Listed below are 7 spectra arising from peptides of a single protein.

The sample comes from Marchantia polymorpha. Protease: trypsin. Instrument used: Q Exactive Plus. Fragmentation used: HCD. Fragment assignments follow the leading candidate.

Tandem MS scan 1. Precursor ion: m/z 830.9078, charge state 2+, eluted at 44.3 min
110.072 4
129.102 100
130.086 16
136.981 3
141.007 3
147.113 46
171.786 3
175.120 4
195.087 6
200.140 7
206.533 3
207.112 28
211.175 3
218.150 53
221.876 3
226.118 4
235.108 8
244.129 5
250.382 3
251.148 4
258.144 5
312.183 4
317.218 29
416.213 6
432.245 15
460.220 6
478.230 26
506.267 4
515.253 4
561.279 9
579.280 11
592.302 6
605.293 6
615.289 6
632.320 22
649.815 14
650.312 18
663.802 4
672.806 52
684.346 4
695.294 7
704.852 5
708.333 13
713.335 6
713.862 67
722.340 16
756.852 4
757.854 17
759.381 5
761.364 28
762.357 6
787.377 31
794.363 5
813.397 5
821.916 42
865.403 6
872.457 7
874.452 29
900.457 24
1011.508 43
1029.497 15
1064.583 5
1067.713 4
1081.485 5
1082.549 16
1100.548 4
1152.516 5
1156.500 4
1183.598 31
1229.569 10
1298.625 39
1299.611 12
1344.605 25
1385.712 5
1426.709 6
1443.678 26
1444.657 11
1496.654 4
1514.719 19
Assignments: 147.113 y1 +K | 218.150 y2 +A | 317.218 y3 +V | 432.245 y4 +D | 561.279 y5 +E | 632.320 y6 +A | 761.364 y7 +E | 874.452 y8 +I | 1011.508 y9 +H | 1082.549 y10 +A | 1183.598 y11 +T | 592.302 y11^2 | 1298.625 y12 +D | 649.815 y12^2 | 1426.709 y13 +K | 713.862 y13^2 | 235.108 b2 +SF | 478.230 b4 +KD | 579.280 b5 +T | 650.312 b6 +A | 787.377 b7 +H | 900.457 b8 +I | 1029.497 b9 +E | 515.253 b9^2 | 1100.548 b10 +A | 1229.569 b11 +E | 615.289 b11^2 | 1344.605 b12 +D | 672.806 b12^2 | 1443.678 b13 +V | 722.340 b13^2 | 1514.719 b14 +A | 757.854 b14^2 | 129.102 y1-18 | 130.086 y1-17 | 200.140 y2-18 | 704.852 y13-18^2 | 460.220 b4-18 | 663.802 b12-18^2 | 713.335 b13-18^2 | 207.112 a2 | 759.381 a7 | 872.457 a8 | 821.916 precursor-18^2 | 244.129 int. KD | 251.148 int. HI | 416.213 int. KDTA | 110.072 immonium H
First choice: SFKDTAHIEAEDVAK, probability 90%

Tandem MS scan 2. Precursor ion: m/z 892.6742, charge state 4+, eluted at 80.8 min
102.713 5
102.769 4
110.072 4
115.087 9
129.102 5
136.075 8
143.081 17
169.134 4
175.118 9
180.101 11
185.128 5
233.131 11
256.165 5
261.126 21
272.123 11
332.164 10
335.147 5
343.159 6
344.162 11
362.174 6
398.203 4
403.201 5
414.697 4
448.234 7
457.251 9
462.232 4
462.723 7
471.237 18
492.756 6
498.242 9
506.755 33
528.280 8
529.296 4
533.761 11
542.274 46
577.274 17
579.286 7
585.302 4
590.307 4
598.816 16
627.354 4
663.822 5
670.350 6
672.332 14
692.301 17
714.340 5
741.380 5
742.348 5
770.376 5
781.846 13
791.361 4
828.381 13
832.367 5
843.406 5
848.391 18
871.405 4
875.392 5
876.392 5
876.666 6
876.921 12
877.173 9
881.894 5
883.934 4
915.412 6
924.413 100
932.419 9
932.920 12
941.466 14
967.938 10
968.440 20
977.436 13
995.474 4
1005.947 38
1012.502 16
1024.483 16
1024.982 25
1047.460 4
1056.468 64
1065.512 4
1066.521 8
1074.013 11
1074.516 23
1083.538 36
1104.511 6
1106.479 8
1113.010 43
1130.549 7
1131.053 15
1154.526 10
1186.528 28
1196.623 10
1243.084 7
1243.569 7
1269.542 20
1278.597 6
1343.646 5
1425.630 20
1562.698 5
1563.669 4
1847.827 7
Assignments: 175.118 y1 +R | 335.147 y2 +C[Carbamidomethyl] | 448.234 y3 +I | 577.274 y4 +E | 692.301 y5 +D | 791.361 y6 +V | 848.391 y7 +G | 977.436 y8 +E | 1106.479 y9 +E | 1269.542 y10 +Y | 1425.630 y12 +GV | 1562.698 y13 +H | 781.846 y13^2 | 832.367 y14^2 +T | 1847.827 y16 +PS | 924.413 y16^2 | 1005.947 y17^2 +Y | 1056.468 y18^2 +T | 1113.010 y19^2 +I | 742.348 y19^3 | 1186.528 y20^2 +M[Oxidation] | 1243.084 y21^2 +L | 1278.597 y22^2 +A | 143.081 b2 +AA | 272.123 b3 +E | 343.159 b4 +A | 585.302 b6 +NK | 714.340 b7 +E | 828.381 b8 +N | 414.697 b8^2 | 941.466 b9 +L | 471.237 b9^2 | 1012.502 b10 +A | 506.755 b10^2 | 1083.538 b11 +A | 542.274 b11^2 | 1196.623 b12 +L | 598.816 b12^2 | 1343.646 b13 +M[Oxidation] | 672.332 b13^2 | 915.412 y16-18^2 | 1047.460 y18-18^2 | 1154.526 y20-64^2 | 462.232 b9-18^2 | 462.723 b9-17^2 | 995.474 b10-17 | 498.242 b10-17^2 | 1066.521 b11-17 | 533.761 b11-17^2 | 590.307 b12-17^2 | 663.822 b13-17^2 | 115.087 a2 | 185.128 int. LA | 233.131 int. LM[Oxidation]-28 | 256.165 int. LAA | 261.126 int. LM[Oxidation] | 332.164 int. ALM[Oxidation] | 344.162 int. M[Oxidation]IT-18 | 362.174 int. M[Oxidation]IT | 403.201 int. AALM[Oxidation] | 579.286 int. PSTHGV | 110.072 immonium H | 136.075 immonium Y
First choice: AAEANKENLAALM[Oxidation]ITYPSTHGVYEEGVDEIC[Carbamidomethyl]R, probability 99%

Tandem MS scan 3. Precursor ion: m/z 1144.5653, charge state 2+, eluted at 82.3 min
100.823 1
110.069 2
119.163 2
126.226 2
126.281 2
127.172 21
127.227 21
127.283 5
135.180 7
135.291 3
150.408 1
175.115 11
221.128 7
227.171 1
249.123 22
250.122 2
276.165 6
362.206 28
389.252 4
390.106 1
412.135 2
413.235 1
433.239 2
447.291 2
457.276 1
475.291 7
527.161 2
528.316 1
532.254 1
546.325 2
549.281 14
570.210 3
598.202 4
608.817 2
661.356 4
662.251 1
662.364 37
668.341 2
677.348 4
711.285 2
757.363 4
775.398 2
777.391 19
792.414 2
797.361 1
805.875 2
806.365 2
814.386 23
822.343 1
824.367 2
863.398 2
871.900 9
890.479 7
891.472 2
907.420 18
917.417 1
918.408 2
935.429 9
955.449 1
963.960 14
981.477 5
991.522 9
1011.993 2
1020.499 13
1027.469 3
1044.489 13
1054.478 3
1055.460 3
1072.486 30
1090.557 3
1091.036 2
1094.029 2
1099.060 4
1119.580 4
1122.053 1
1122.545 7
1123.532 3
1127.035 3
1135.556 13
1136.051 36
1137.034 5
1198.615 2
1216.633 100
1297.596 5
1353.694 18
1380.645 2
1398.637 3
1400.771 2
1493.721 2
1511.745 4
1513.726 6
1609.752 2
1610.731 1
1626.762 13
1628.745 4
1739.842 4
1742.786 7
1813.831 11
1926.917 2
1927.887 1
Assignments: 276.165 y2 +TR | 389.252 y3 +I | 549.281 y4 +C[Carbamidomethyl] | 662.364 y5 +I | 777.391 y6 +D | 890.479 y7 +I | 991.522 y8 +T | 1119.580 y9 +Q | 1216.633 y10 +P | 608.817 y10^2 | 1353.694 y11 +H | 677.348 y11^2 | 1513.726 y12 +C[Carbamidomethyl] | 757.363 y12^2 | 814.386 y13^2 +N | 1742.786 y14 +D | 871.900 y14^2 | 1813.831 y15 +A | 907.420 y15^2 | 1926.917 y16 +I | 963.960 y16^2 | 1020.499 y17^2 +L | 1094.029 y18^2 +F | 249.123 b2 +TF | 362.206 b3 +L | 475.291 b4 +I | 546.325 b5 +A | 661.356 b6 +D | 775.398 b7 +N | 935.429 b8 +C[Carbamidomethyl] | 1072.486 b9 +H | 1297.596 b11 +PQ | 1398.637 b12 +T | 1626.762 b14 +ID | 1739.842 b15 +I | 532.254 y4-17 | 1198.615 y10-18 | 668.341 y11-18^2 | 1610.731 y13-17 | 805.875 y13-17^2 | 955.449 y16-17^2 | 1011.993 y17-17^2 | 457.276 b4-18 | 528.316 b5-18 | 917.417 b8-18 | 918.408 b8-17 | 1054.478 b9-18 | 1055.460 b9-17 | 1380.645 b12-18 | 1493.721 b13-18 | 221.128 a2 | 1044.489 a9 | 1135.556 precursor-18^2 | 1136.051 precursor-17^2 | 390.106 int. DNC[Carbamidomethyl] | 413.235 int. LIAD | 110.069 immonium H
First choice: TFLIADNC[Carbamidomethyl]HPQTIDIC[Carbamidomethyl]ITR, probability 99%

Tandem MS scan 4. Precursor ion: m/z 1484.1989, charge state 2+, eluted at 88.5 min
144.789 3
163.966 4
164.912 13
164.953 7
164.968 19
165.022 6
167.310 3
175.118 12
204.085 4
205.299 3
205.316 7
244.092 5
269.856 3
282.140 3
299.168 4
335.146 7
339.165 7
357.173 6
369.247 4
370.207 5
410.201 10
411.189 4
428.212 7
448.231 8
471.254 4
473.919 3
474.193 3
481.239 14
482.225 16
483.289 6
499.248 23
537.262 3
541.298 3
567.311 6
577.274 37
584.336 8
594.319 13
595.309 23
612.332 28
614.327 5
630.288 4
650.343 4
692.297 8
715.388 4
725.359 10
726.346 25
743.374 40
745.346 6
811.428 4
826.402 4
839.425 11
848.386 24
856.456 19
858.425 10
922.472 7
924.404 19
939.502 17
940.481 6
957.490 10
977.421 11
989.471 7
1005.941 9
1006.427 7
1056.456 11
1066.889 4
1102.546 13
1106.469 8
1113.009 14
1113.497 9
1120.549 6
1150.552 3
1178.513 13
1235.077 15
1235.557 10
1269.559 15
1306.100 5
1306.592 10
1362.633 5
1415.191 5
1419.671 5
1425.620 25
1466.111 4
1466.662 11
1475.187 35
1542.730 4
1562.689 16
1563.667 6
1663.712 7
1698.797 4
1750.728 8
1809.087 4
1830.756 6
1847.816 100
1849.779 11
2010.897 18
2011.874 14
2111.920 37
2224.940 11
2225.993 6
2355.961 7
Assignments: 175.118 y1 +R | 335.146 y2 +C[Carbamidomethyl] | 448.231 y3 +I | 577.274 y4 +E | 692.297 y5 +D | 848.386 y7 +GV | 977.421 y8 +E | 1106.469 y9 +E | 1425.620 y12 +GVY | 1562.689 y13 +H | 1663.712 y14 +T | 1750.728 y15 +S | 1847.816 y16 +P | 924.404 y16^2 | 2010.897 y17 +Y | 1005.941 y17^2 | 2111.920 y18 +T | 1056.456 y18^2 | 1113.009 y19^2 +I | 1178.513 y20^2 +M | 1235.077 y21^2 +L | 1306.100 y23^2 +AA | 1362.633 y24^2 +L | 1419.671 y25^2 +N | 244.092 b2 +EN | 357.173 b3 +L | 428.212 b4 +A | 499.248 b5 +A | 612.332 b6 +L | 743.374 b7 +M | 856.456 b8 +I | 957.490 b9 +T | 1120.549 b10 +Y | 1542.730 b14 | 1830.756 y16-17 | 339.165 b3-18 | 410.201 b4-18 | 411.189 b4-17 | 481.239 b5-18 | 482.225 b5-17 | 594.319 b6-18 | 595.309 b6-17 | 725.359 b7-18 | 726.346 b7-17 | 839.425 b8-17 | 939.502 b9-18 | 940.481 b9-17 | 1102.546 b10-18 | 471.254 a5 | 584.336 a6 | 1475.187 precursor-18^2 | 299.168 int. NLA | 369.247 int. LAAL | 370.207 int. NLAA | 1306.592 y23^2 isotope
First choice: ENLAALMITYPSTHGVYEEGVDEIC[Carbamidomethyl]R, probability 99%

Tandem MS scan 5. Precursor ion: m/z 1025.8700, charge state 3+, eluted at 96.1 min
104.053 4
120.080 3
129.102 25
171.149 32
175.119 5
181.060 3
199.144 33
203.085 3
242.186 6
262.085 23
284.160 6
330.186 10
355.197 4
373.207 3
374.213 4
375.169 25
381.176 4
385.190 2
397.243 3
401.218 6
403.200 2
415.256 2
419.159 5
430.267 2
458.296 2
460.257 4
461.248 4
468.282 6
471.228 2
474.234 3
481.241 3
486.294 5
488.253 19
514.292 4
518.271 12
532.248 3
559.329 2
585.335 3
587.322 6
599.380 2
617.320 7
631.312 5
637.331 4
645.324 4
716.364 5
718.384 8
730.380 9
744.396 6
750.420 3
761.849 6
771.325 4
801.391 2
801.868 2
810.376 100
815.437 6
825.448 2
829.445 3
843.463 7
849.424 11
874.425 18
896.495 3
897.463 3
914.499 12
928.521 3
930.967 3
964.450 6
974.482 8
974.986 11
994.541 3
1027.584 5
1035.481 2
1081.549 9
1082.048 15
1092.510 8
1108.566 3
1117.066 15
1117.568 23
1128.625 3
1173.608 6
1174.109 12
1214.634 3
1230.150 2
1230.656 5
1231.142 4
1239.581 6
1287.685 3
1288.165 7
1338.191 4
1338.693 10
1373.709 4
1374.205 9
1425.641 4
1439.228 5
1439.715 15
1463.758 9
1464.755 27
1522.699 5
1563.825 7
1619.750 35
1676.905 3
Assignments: 175.119 y1 +R | 374.213 y3 +AQ | 461.248 y4 +S | 518.271 y5 +G | 718.384 y7 +TV | 849.424 y8 +M | 964.450 y9 +D | 1035.481 y10 +A | 1092.510 y11 +G | 1239.581 y12 +F | 1425.641 y14 +GE | 1522.699 y15 +P | 761.849 y15^2 | 1619.750 y16 +P | 810.376 y16^2 | 874.425 y17^2 +K | 930.967 y18^2 +L | 974.482 y19^2 +S | 1081.549 y21^2 +LT | 1117.066 y22^2 +A | 1173.608 y23^2 +L | 1338.191 y26^2 +TDL | 1373.709 y27^2 +A | 1439.228 y28^2 +M | 199.144 b2 +VV | 330.186 b3 +M | 401.218 b4 +A | 730.380 b7 +TDL | 843.463 b8 +L | 914.499 b9 +A | 1027.584 b10 +L | 1128.625 b11 +T | 801.868 y16-17^2 | 825.448 b8-18 | 896.495 b9-18 | 171.149 a2 | 203.085 int. MA | 242.186 int. LK | 373.207 int. ALTS | 381.176 int. PPGE | 403.200 int. VMAT | 415.256 int. LTSL | 419.159 int. MATD | 430.267 int. TSLK | 104.053 immonium M | 120.080 immonium F | 974.986 y19^2 isotope | 1082.048 y21^2 isotope | 1117.568 y22^2 isotope | 1174.109 y23^2 isotope | 1338.693 y26^2 isotope | 1374.205 y27^2 isotope
First choice: VVMATDLLALTSLKPPGEFGADMTVGSAQR, probability 99%

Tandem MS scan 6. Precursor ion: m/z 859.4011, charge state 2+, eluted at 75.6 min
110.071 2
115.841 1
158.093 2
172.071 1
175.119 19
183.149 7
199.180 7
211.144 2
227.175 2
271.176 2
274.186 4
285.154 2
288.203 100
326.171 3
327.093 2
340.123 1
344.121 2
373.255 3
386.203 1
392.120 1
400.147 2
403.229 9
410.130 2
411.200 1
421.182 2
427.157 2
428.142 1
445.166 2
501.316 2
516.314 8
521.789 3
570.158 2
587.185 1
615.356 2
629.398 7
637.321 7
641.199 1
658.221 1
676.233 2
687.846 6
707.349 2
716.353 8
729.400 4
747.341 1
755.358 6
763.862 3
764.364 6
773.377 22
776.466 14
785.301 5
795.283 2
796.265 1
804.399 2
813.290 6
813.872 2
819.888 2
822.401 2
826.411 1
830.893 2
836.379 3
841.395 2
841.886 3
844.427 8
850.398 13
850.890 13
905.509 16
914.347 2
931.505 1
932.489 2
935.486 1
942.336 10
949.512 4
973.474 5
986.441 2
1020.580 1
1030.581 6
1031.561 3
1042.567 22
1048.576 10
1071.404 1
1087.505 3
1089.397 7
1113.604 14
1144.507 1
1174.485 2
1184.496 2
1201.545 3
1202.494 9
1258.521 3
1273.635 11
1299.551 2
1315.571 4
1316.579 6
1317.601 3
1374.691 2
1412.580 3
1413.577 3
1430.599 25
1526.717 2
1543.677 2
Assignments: 175.119 y1 +R | 288.203 y2 +L | 403.229 y3 +D | 516.314 y4 +I | 629.398 y5 +I | 776.466 y6 +F | 905.509 y7 +E | 1042.567 y8 +H | 521.789 y8^2 | 1113.604 y9 +A | 1273.635 y10 +C[Carbamidomethyl] | 637.321 y10^2 | 1374.691 y11 +T | 687.846 y11^2 | 716.353 y12^2 +G | 773.377 y13^2 +N | 830.893 y14^2 +D | 344.121 b4 | 445.166 b5 +T | 676.233 b7 +C[Carbamidomethyl]A | 813.290 b8 +H | 942.336 b9 +E | 1089.397 b10 +F | 1202.494 b11 +I | 1315.571 b12 +I | 1430.599 b13 +D | 1543.677 b14 +L | 158.093 y1-17 | 271.176 y2-17 | 386.203 y3-17 | 707.349 y12-18^2 | 764.364 y13-18^2 | 327.093 b4-17 | 427.157 b5-18 | 428.142 b5-17 | 587.185 b6-18 | 658.221 b7-18 | 795.283 b8-18 | 796.265 b8-17 | 1071.404 b10-18 | 1412.580 b13-18 | 1413.577 b13-17 | 785.301 a8 | 914.347 a9 | 850.398 precursor-18^2 | 850.890 precursor-17^2 | 172.071 int. NG | 199.180 int. II-28 | 227.175 int. II | 110.071 immonium H | 1316.579 b12 isotope
First choice: GDNGTC[Carbamidomethyl]AHEFIIDLR, probability 99%

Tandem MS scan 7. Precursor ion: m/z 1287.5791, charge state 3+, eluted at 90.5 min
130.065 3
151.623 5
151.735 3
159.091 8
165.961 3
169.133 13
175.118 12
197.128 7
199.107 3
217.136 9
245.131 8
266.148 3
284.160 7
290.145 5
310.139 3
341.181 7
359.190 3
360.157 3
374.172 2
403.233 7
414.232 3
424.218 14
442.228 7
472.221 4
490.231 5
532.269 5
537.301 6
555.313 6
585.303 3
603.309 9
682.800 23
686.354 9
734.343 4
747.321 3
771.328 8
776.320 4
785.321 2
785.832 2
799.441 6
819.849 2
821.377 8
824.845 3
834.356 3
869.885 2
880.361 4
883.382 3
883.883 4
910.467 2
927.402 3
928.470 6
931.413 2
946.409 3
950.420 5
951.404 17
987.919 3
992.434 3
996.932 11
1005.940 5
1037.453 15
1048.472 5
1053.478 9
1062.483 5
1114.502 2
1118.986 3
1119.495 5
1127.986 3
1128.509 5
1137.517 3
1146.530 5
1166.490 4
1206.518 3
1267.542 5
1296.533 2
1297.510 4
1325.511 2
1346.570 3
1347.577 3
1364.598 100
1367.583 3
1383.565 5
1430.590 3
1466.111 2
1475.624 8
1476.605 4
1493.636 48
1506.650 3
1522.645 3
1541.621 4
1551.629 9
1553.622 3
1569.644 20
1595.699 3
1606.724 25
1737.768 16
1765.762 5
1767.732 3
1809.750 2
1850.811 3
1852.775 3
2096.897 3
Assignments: 175.118 y1 +R | 290.145 y2 +D | 403.233 y3 +L | 532.269 y4 +E | 603.309 y5 +A | 734.343 y6 +M | 821.377 y7 +S | 950.420 y8 +E | 1037.453 y9 +S | 1166.490 y10 +E | 1267.542 y11 +T | 1364.598 y12 +P | 682.800 y12^2 | 1493.636 y13 +E | 747.321 y13^2 | 1606.724 y14 +I | 1737.768 y15 +M | 1146.530 y21^2 | 245.131 b2 +LM | 360.157 b3 +D | 880.361 b7 | 951.404 b8 +A | 1296.533 b11 +PTM[Oxidation] | 1383.565 b12 +S | 1569.644 b13 +W | 785.321 b13^2 | 1765.762 b15 +PV | 883.382 b15^2 | 1852.775 b16 +S | 1005.940 b18^2 +GT | 1062.483 b19^2 +L | 1127.986 b20^2 +M | 585.303 y5-18 | 1346.570 y12-18 | 1347.577 y12-17 | 1475.624 y13-18 | 1476.605 y13-17 | 1137.517 y21-18^2 | 1551.629 b13-18 | 776.320 b13-18^2 | 824.845 b14-18^2 | 946.409 b17-18^2 | 996.932 b18-18^2 | 1053.478 b19-18^2 | 1118.986 b20-18^2 | 217.136 a2 | 169.133 int. PV-28 | 197.128 int. PV | 199.107 int. PT | 266.148 int. PVS-18 | 284.160 int. PVS | 341.181 int. PVSG | 359.190 int. SGTL | 374.172 int. MIE | 442.228 int. PVSGT | 555.313 int. PVSGTL | 159.091 immonium W | 883.883 b15^2 isotope | 1119.495 b20-18^2 isotope
First choice: LMDYGYHAPTM[Oxidation]SWPVSGTLMIEPTESESMAELDR, probability 99%

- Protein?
  Glycine cleavage system P protein (AXG93_1062s1130, A0A176W5Y8).

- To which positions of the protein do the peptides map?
  TFLIADNCHPQTIDICITR (242-260), VVMATDLLALTSLKPPGEFGADMTVGSAQR (314-343), AAEANKENLAALMITYPSTHGVYEEGVDEICR (710-741), ENLAALMITYPSTHGVYEEGVDEICR (716-741), GDNGTCAHEFIIDLR (883-897), SFKDTAHIEAEDVAK (898-912), LMDYGYHAPTMSWPVSGTLMIEPTESESMAELDR (914-947).

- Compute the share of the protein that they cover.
  That is 145 of 1043 residues, so 14%.